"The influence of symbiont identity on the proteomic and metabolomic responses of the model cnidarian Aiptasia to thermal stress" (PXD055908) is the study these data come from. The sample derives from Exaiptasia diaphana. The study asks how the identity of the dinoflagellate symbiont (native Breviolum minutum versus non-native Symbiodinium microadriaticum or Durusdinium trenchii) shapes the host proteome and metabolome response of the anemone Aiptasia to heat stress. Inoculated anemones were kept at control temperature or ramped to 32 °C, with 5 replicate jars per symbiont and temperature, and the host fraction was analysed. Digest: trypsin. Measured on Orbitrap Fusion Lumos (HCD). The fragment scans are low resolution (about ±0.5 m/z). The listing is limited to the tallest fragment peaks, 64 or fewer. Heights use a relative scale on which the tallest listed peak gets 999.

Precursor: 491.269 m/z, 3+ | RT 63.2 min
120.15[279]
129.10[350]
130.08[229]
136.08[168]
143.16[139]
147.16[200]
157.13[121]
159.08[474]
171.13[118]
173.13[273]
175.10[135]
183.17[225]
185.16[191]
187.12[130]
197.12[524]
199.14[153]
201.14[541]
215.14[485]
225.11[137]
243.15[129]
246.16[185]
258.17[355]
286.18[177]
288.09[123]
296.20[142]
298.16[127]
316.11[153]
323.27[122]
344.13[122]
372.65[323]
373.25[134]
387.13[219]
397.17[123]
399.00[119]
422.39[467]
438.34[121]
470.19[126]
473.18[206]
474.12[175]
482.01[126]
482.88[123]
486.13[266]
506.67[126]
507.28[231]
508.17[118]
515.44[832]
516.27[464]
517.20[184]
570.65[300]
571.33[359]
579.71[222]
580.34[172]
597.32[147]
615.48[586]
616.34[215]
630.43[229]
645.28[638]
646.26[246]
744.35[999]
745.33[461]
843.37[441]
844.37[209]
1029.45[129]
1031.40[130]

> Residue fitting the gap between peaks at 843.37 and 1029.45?
Subtraction gives 186.08, which matches the residue mass of tryptophan (W) (186.08).

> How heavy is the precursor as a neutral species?
The value is 1470.785 Da, the product of (m/z − 1.00728) and 3.

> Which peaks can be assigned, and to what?
y1 = 147.16; y5 = 645.28; y5^2 = 323.27; y6 = 744.35; y6^2 = 372.65; y7 = 843.37; y7^2 = 422.39; y8 = 1029.45; y8^2 = 515.44; y8^3 = 344.13; y9^2 = 579.71; y9^3 = 387.13; y10^2 = 615.48; b2 = 243.15; y1-H2O = 129.10; b2-H2O = 225.11; a2 = 215.14; a3 or y2-NH3 = 286.18; immonium W = 159.08; y5+i = 646.26; y6+i = 745.33; y7+i = 844.37

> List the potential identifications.
ELAEWVVENVRK
Conf.: high

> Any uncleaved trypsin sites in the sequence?
Missed sites: 1, after R11.

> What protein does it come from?
Reticulocalbin-3 (A0A913XEB8), residues 97 to 108.

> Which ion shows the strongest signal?
m/z 744.35 is identified as y6, representing the last 6 residues (VENVRK), charge 1+.